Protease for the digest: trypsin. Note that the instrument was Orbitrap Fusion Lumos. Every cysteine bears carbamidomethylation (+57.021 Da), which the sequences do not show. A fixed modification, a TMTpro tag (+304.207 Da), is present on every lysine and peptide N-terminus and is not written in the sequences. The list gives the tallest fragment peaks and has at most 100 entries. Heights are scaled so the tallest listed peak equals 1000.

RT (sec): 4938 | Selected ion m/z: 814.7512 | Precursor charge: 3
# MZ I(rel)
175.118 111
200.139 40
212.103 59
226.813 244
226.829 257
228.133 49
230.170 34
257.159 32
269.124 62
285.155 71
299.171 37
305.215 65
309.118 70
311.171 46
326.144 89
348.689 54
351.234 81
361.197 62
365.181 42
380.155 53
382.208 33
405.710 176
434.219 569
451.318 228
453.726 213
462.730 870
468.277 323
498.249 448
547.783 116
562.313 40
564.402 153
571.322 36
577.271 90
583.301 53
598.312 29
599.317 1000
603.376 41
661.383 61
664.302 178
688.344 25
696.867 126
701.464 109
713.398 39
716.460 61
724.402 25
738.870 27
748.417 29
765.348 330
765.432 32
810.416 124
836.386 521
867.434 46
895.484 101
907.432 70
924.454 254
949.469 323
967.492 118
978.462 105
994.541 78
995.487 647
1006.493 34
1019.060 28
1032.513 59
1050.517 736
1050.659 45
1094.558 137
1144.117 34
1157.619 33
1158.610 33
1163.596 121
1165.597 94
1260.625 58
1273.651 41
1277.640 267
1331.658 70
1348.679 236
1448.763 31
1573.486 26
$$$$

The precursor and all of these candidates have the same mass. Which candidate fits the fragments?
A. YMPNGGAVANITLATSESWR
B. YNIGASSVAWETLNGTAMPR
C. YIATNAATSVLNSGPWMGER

A, that is, YMPNGGAVANITLATSESWR. b and y ions matched to peaks: 19 for A, 2 for B and 2 for C.

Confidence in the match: 99%
Marked peaks: 175.118: y1; 200.139: int. NI-CO; 212.103: int. PN; 228.133: int. NI; 269.124: int. PNG; 285.155: int. VAN; 299.171: int. ANI; 305.215: intact tag; 326.144: int. PNGG; 361.197: y2; 468.277: b1; 571.322: a2; 577.271: y4; 599.317: b2; 664.302: y5; 765.348: y6; 810.416: b4; 836.386: y7; 867.434: b5; 907.432: b6-NH3; 924.454: b6; 949.469: y8; 967.492: a7; 978.462: b7-NH3; 995.487: b7; 1032.513: y9-H2O; 1050.517: y9; 1094.558: b8; 1163.596: y10; 1165.597: b9; 1260.625: y11-NH3; 1277.640: y11; 1331.658: y12-NH3; 1348.679: y12
Probably co-isolated: QEVSFVYDNQLLHLK/3 at m/z 814.46, with 451.318: y1; 562.313: b2; 564.402: y2; 661.383: b3; 701.464: y3; 748.417: b4; 895.484: b5